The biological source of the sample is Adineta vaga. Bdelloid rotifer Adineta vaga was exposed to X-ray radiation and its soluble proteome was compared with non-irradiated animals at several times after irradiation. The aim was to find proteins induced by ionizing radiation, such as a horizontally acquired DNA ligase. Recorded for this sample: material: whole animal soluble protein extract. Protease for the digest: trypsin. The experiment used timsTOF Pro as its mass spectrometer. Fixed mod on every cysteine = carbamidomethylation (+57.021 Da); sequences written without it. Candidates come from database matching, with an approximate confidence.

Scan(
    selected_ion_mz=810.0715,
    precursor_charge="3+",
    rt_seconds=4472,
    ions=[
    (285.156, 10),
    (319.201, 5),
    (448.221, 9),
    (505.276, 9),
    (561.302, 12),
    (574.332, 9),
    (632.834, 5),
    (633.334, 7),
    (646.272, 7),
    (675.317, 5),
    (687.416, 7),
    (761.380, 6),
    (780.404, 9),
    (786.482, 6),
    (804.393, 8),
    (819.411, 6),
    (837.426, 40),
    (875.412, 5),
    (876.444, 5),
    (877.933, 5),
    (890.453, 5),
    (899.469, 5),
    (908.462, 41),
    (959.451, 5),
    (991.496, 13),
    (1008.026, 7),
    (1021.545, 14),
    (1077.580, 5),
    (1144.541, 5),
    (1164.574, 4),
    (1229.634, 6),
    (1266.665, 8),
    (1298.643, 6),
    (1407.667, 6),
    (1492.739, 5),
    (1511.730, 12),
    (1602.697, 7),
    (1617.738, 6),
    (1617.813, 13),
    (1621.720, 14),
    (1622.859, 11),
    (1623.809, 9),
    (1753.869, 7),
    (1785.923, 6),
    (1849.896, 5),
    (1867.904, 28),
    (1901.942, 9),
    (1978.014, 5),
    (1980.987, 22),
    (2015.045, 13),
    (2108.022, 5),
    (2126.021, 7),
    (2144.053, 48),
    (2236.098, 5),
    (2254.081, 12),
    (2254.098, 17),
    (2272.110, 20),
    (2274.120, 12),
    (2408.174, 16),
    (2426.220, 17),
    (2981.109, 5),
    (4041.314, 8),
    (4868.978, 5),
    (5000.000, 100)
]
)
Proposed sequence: GVQYLNEIKDSCIAGFQWATK (high)
Modified residues: only the fixed ones | Calculated monoisotopic mass: 2427.1893 Da | Error: +1.4 ppm | Explained intensity: 47% | Cleavages seen: 14 of 20 | Neutral mass: 2427.193 Da | Order not shown by the fragments: G1-V2, K9-C12, A19-K21
Fragment assignments:
319.201 → y3
505.276 → y4
633.334 → y5
780.404 → y6
837.426 → y7
908.462 → y8
1021.545 → y9
1511.730 → y13
1753.869 → y15
1867.904 → y16
1980.987 → y17
2144.053 → y18
2272.110 → y19
285.156 → b3
448.221 → b4
561.302 → b5
804.393 → b7
1407.667 → b12
819.411 → y7-H2O
890.453 → y8-H2O
1849.896 → y16-H2O
2126.021 → y18-H2O
2254.098 → y19-H2O
899.469 → b8-H2O
1229.634 → b11-H2O